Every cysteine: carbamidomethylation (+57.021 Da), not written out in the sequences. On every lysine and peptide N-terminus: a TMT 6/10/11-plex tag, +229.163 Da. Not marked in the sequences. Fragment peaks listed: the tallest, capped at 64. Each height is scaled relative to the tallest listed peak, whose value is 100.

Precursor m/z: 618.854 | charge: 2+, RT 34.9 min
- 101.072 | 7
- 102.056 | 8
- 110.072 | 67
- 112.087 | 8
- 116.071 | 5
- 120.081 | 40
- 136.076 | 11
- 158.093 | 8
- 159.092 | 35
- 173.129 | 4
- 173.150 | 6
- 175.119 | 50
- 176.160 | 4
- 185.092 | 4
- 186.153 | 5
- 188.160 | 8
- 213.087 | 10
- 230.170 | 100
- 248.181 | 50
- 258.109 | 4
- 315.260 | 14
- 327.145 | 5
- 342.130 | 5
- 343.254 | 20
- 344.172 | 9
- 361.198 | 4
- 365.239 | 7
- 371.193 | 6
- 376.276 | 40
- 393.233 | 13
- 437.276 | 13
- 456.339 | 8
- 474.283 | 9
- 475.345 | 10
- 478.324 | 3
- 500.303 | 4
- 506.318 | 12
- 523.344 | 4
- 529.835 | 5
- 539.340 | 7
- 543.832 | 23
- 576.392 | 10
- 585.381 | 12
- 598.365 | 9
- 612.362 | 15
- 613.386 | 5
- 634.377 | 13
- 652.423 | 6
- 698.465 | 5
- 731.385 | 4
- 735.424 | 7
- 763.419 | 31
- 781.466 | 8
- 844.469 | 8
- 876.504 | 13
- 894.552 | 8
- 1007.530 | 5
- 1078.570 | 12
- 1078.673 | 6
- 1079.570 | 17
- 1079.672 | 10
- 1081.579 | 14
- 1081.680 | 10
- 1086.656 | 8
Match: YIQELWR, 0.99
PTMs: only the fixed ones | Intensity explained: 41% | Bond coverage: 6 of 6 | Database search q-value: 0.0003 | Source protein: Large ribosomal subunit protein eL15 (RPL15, P61313) | Observed mass: 1235.693 Da
Assigned peaks: 101.072 [Imm-Q], 102.056 [Imm-E], 112.087 [Imm-R-NH3], 136.076 [Imm-Y], 158.093 [y1-NH3], 159.092 [Imm-W], 175.119 [y1], 230.170 [tag ion], 344.172 [y2-NH3], 361.198 [y2], 365.239 [a1], 371.193 [IQE internal], 393.233 [b1], 474.283 [y3], 478.324 [a2], 506.318 [b2], 634.377 [b3], 731.385 [y5], 735.424 [a4], 763.419 [b4], 844.469 [y6], 876.504 [b5]

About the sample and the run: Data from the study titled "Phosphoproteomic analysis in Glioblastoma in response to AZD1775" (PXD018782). Taxonomy: Homo sapiens. Protease used: trypsin. These are HCD spectra.